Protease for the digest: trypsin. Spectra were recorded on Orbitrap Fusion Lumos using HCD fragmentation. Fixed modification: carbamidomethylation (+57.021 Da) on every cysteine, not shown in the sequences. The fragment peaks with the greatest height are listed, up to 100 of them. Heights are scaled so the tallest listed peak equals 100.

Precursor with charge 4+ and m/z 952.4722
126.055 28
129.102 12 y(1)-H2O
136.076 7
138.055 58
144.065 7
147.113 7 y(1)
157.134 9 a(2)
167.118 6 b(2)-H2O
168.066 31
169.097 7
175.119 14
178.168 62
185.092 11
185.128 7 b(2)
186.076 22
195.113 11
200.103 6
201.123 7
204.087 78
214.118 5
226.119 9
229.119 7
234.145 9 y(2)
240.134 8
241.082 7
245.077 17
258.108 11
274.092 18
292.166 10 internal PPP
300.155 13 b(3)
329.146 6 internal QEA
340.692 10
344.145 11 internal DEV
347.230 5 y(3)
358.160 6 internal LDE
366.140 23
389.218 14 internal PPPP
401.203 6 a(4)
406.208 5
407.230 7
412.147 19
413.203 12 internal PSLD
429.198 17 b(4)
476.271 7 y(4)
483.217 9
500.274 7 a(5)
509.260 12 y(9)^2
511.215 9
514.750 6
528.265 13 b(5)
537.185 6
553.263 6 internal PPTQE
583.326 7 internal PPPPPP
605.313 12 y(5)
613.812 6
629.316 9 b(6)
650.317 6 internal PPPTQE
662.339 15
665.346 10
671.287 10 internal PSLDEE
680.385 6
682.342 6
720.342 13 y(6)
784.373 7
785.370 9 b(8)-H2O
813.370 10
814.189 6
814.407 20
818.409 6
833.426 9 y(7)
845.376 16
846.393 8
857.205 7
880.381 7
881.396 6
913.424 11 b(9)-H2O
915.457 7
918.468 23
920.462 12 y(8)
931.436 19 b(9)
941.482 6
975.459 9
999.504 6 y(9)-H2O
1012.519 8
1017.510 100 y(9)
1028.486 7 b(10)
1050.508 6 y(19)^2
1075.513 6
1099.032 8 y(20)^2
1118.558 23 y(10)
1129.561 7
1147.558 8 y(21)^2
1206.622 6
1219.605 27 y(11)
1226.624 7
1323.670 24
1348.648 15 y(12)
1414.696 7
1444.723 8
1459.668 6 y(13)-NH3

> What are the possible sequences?
ALDEVTSSQPPPPPPPPPPTQEAQETTPSLDEELSK (0.99)

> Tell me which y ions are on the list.
y1, y2, y3, y4, y5, y6, y7, y8, y9, y10, y11, y12, y19, y20 and y21.

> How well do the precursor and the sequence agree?
The m/z calculates to 952.4678, so the error is +4.6 ppm.